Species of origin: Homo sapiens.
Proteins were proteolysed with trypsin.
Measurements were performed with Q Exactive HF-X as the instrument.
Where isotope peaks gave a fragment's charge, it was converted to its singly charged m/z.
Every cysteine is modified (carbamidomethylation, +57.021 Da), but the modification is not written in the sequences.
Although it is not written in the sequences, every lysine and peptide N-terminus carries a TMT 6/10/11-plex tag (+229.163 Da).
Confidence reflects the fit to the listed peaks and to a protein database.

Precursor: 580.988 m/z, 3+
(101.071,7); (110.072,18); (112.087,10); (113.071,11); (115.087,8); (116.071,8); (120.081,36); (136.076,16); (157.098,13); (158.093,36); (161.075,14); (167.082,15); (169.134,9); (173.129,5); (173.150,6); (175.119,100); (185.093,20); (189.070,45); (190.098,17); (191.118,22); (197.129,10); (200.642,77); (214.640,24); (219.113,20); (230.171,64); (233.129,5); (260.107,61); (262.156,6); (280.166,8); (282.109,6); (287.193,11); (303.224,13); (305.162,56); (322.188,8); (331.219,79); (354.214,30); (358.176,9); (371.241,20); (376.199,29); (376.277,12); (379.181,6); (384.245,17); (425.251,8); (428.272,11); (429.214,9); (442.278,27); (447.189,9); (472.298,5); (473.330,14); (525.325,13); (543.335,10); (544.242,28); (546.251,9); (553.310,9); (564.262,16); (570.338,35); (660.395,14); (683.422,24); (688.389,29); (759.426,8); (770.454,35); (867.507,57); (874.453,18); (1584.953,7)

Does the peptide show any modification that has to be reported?
No modifications to list.

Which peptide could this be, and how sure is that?
TPPYADPSLQAPVR
Match confidence: 0.99

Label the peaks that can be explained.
{"175.119": "y1+", "371.241": "y3+", "442.278": "y4+", "570.338": "y5+", "683.422": "y6+", "770.454": "y7+", "867.507": "y8+", "331.219": "b1+", "428.272": "b2+", "525.325": "b3+", "688.389": "b4+", "759.426": "b5+", "874.453": "b6+", "158.093": "y1-NH3+", "354.214": "y3-NH3+", "425.251": "y4-NH3+", "553.310": "y5-NH3+", "303.224": "a1+", "660.395": "a4+", "157.098": "int PS-CO", "167.082": "int PS-H2O", "169.134": "int PV-CO", "185.093": "int PS", "197.129": "int PV", "358.176": "int PPY", "429.214": "int PPYA", "447.189": "int PYAD", "544.242": "int PPYAD", "101.071": "imm(Q)", "112.087": "imm(R-NH3)", "136.076": "imm(Y)", "230.171": "tag ion"}

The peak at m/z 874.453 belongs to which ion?
The peak at m/z 874.453 belongs to b6+, i.e. the first 6 residues (TPPYAD), charge 1+.

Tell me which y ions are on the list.
y1, y3, y4, y5, y6, y7 and y8.